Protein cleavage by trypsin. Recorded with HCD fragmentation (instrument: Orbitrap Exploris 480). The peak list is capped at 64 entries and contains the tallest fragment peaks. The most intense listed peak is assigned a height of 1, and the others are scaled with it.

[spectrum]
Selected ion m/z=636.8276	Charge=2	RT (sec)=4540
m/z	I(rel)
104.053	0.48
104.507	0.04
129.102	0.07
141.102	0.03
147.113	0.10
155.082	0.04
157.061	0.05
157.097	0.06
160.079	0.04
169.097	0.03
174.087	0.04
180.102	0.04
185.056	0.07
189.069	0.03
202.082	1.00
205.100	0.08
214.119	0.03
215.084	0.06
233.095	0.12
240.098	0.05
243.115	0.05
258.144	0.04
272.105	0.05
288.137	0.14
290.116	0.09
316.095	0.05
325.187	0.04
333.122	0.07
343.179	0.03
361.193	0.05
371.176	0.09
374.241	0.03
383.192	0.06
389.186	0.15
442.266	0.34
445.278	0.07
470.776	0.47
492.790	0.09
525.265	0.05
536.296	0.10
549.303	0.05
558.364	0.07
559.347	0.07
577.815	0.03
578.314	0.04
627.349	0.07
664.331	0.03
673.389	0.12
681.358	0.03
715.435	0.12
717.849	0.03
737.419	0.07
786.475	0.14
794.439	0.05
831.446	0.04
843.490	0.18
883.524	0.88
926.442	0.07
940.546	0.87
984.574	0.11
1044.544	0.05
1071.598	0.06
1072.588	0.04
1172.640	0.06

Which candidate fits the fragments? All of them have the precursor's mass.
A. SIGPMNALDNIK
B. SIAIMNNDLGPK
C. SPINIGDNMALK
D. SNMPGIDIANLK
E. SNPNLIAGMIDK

Option D.

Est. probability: 0.90
Assignments: 147.113 y1, 374.241 y3, 445.278 y4, 558.364 y5, 673.389 y6, 786.475 y7, 843.490 y8, 940.546 y9, 470.776 y9++, 1071.598 y10, 536.296 y10++, 202.082 b2, 333.122 b3, 129.102 y1-H2O, 185.056 b2-NH3, 316.095 b3-NH3, 174.087 a2, 155.082 internal PG, 383.192 internal PGID, 104.053 imm(M)